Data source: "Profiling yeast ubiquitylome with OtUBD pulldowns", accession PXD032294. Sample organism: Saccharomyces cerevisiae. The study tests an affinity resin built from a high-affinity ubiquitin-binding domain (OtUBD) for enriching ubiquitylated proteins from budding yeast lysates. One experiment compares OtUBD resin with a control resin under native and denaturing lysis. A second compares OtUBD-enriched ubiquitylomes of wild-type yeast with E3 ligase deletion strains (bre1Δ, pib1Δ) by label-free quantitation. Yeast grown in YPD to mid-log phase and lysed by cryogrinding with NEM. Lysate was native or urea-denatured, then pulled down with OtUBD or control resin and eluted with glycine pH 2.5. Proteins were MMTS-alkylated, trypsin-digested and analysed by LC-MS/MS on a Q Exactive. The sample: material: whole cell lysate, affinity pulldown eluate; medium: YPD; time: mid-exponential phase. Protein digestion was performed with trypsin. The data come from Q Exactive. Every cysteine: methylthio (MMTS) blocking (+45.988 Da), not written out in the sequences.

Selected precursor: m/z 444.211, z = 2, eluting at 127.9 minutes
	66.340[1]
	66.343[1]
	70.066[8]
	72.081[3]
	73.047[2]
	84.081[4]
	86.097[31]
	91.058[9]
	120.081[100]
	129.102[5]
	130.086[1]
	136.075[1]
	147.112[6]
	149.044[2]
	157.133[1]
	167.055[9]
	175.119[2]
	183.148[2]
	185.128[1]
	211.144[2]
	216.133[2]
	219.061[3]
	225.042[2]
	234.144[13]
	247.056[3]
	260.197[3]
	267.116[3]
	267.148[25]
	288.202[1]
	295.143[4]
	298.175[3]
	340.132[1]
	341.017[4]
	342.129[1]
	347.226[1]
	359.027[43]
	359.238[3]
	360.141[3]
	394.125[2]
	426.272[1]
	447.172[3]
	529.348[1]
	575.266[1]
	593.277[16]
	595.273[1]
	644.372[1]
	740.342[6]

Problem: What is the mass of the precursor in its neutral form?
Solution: By the relation M = (m/z − 1.00728) × 2, M is 886.407 Da.

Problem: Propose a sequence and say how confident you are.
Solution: FFCPLSK
Confidence: 99%

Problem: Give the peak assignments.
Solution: immonium F at 120.08; immonium L/I at 86.10; a2 at 267.15; y5 at 593.28; y2 at 234.14; immonium P at 70.07; y1 at 147.11; y6 at 740.34; y1-H2O at 129.10; immonium K-NH3 at 84.08; b2 at 295.14; internal CP at 247.06; internal CPLS at 447.17; internal PLS at 298.18; internal CP-CO at 219.06; internal CPL at 360.14; internal PL at 211.14; y2-H2O at 216.13; internal FCP at 394.13; internal PL-CO at 183.15; y4-H2O at 426.27; y5-H2O at 575.27; y3 at 347.23; y1-NH3 at 130.09

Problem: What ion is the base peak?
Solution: The signal at m/z 120.081 corresponds to immonium F, namely the immonium ion of phenylalanine.